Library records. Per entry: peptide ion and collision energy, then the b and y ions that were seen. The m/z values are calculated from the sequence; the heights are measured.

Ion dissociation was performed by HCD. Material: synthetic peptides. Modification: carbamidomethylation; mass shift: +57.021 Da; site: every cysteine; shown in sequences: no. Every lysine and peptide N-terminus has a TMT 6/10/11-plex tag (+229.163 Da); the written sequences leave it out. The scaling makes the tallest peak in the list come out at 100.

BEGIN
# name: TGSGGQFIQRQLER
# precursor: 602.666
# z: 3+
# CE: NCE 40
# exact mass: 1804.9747
"m/z (Th)","INTENSITY","Ion"
"175.119","100","y1"
"304.162","11","y2"
"331.218","12","b1"
"388.239","7","b2"
"417.246","11","y3"
"475.271","19","b3"
"532.293","29","b4"
"545.304","24","y4"
"589.314","42","b5"
"609.341","3","y9++"
"631.346","10","b10++"
"637.852","2","y10++"
"666.363","5","y11++"
"695.375","8","b11++"
"709.879","3","y12++"
"717.373","77","b6"
"738.389","20","y13++"
"751.917","5","b12++"
"816.439","19","b13++"
"864.441","29","b7"
"977.525","7","b8"
"1105.584","3","b9"
END

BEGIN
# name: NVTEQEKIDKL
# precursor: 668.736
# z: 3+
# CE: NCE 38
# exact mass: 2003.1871
"m/z (Th)","INTENSITY","Ion"
"344.213","53","b1"
"443.282","31","b2"
"489.360","100","y2"
"537.868","31","y5++"
"544.329","16","b3"
"602.389","9","y6++"
"604.387","31","y3"
"644.369","31","b7++"
"666.419","19","y7++"
"673.372","34","b4"
"700.911","12","b8++"
"717.471","22","y4"
"730.940","9","y8++"
"758.425","75","b9++"
"781.464","22","y9++"
"801.430","9","b5"
"830.998","19","y10++"
"930.473","16","b6"
END

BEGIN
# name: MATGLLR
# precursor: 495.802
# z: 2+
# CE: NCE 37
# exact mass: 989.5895
"m/z (Th)","INTENSITY","Ion"
"175.119","100","y1"
"288.203","7","y2"
"361.211","14","b1"
"432.248","9","b2"
"533.295","12","b3"
"559.356","10","y5"
"590.317","85","b4"
"630.393","25","y6"
"703.401","94","b5"
"816.485","21","b6"
END

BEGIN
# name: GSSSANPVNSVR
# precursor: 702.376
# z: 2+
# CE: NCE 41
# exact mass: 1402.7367
"m/z (Th)","INTENSITY","Ion"
"175.119","39","y1"
"274.187","7","y2"
"287.192","9","b1"
"361.219","7","y3"
"374.224","8","b2"
"461.256","8","b3"
"475.262","6","y4"
"548.288","21","b4"
"574.331","2","y5"
"619.325","31","b5"
"671.383","18","y6"
"733.368","100","b6"
"785.426","6","y7"
"830.421","6","b7"
"856.464","6","y8"
"929.489","7","b8"
"943.496","6","y9"
"1030.528","6","y10"
"1043.532","5","b9"
"1117.560","6","y11"
"1130.564","3","b10"
END

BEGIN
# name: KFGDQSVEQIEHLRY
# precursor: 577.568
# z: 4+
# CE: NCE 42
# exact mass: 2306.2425
"m/z (Th)","INTENSITY","Ion"
"182.081","4","y1"
"294.218","5","b1++"
"294.666","7","y4++"
"338.182","7","y2"
"367.752","4","b2++"
"396.263","6","b3++"
"451.266","11","y3"
"453.776","100","b4++"
"517.805","54","b5++"
"561.321","80","b6++"
"587.428","3","b1"
"588.325","28","y4"
"610.856","20","b7++"
"675.377","24","b8++"
"717.368","28","y5"
"739.406","9","b9++"
"830.452","11","y6"
"906.545","3","b4"
"958.510","5","y7"
"1034.604","2","b5"
"1087.553","6","y8"
"1121.635","2","b6"
END

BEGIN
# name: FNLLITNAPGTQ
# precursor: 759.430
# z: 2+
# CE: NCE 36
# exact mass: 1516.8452
"m/z (Th)","INTENSITY","Ion"
"147.076","26","y1"
"248.124","27","y2"
"305.146","8","y3"
"377.239","8","b1"
"402.198","100","y4"
"473.235","8","y5"
"491.282","20","b2"
"604.366","50","b3"
"717.450","78","b4"
"830.534","42","b5"
"931.581","17","b6"
"1045.624","27","b7"
"1116.661","20","b8"
END